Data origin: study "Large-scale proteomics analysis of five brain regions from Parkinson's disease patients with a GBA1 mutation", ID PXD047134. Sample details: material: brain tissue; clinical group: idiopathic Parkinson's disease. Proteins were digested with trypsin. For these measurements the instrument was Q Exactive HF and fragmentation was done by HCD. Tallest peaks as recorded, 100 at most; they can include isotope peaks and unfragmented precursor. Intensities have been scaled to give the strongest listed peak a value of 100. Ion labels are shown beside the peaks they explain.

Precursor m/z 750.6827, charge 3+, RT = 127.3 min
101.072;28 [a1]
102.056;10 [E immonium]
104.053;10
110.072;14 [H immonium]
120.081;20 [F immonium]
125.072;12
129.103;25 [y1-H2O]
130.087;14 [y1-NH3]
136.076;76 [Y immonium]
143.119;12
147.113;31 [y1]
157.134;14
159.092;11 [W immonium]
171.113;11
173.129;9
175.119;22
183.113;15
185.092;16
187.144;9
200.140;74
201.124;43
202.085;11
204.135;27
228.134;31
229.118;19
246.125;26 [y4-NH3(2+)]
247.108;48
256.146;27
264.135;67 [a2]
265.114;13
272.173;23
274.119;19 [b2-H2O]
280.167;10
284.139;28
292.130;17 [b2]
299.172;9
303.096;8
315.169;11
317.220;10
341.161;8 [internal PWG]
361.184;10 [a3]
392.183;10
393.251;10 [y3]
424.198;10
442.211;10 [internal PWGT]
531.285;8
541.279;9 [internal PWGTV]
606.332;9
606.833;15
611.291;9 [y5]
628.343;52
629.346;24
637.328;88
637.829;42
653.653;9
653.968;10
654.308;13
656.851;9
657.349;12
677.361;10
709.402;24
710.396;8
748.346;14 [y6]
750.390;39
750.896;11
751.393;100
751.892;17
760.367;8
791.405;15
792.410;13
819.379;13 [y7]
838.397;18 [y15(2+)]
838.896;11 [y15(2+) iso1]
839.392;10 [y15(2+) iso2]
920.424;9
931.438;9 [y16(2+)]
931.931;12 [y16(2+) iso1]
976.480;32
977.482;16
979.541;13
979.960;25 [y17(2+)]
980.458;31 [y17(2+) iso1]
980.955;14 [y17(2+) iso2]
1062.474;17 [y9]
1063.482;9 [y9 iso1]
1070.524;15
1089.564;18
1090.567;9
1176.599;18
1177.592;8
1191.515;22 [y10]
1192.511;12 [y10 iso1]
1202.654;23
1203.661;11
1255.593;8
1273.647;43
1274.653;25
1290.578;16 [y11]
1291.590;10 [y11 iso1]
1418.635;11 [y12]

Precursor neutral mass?
The neutral mass is 2249.026 Da, from (m/z − 1.00728) × 3.

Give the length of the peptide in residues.
Residues: 19.

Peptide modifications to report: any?
Negative.

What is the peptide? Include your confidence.
QYPWGTVQVENEAHCDFVK
Confidence in the match: 0.99

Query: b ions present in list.
b2.

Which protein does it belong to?
Septin-6 (SEPTIN6, Q14141), residues 255 to 273.